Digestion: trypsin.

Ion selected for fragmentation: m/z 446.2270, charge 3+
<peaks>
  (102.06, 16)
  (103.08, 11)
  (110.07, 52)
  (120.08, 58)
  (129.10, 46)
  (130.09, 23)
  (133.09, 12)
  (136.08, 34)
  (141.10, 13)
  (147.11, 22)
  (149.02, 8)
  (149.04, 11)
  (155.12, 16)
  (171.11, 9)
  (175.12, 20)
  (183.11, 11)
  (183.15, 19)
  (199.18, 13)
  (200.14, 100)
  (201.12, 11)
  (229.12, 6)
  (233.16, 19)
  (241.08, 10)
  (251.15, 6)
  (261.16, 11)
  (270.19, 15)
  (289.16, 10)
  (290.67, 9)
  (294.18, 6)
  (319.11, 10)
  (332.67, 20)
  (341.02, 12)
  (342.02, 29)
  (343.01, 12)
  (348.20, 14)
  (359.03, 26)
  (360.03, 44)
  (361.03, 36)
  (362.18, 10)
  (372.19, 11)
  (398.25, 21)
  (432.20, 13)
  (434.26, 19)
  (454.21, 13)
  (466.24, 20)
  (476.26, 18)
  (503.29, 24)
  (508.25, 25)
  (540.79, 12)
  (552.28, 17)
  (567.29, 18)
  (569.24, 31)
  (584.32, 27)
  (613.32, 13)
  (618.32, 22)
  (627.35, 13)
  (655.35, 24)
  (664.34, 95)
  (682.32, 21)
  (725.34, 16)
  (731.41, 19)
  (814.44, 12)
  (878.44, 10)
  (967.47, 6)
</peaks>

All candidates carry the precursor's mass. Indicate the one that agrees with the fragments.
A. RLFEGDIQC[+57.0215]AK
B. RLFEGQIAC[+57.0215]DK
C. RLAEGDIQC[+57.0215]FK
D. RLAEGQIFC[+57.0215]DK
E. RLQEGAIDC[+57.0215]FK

Chosen: E (RLQEGAIDC[+57.0215]FK). A count of matched b and y ions gives 2 for A, 2 for B, 4 for C, 5 for D and 9 for E.

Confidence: 0.99
Fragment ions: 102.06 imm. E, 120.08 imm. F, 129.10 y1-H2O, 130.09 y1-NH3, 147.11 y1, 270.19 b2, 294.18 y2, 398.25 b3, 454.21 y3, 567.29 b5-NH3, 569.24 y4, 584.32 b5, 627.35 a6, 655.35 b6, 682.32 y5